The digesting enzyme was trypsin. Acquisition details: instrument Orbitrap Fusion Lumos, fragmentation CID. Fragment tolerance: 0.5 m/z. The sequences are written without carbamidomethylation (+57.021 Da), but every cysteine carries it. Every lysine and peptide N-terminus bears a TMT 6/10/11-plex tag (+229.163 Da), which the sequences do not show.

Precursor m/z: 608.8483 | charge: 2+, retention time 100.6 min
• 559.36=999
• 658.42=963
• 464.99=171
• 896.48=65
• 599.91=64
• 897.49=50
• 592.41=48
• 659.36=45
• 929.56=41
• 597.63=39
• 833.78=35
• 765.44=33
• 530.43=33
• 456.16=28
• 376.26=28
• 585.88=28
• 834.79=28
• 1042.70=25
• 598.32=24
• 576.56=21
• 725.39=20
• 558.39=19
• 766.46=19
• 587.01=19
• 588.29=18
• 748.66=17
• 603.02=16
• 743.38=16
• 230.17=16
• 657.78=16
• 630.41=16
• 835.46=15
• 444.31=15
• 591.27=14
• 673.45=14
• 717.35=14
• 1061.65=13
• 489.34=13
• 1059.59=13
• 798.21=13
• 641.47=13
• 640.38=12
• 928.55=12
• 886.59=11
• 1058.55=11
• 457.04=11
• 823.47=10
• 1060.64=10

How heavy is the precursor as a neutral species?
With 1.00728 as the proton mass, (m/z − 1.00728) × 2 = 1215.682 Da.

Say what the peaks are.
658.42 y(5); 559.36 b(3) +TLD; 929.56 b(6) +PSW; 1042.70 b(7) +L; 599.91 prec-H2O^2; 659.36 y(5) iso1

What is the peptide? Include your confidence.
TLDPSWLR
How sure: very strong
Lower-ranked matches: none found

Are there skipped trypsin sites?
Missed cleavages: none.

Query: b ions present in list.
b3, b6 and b7.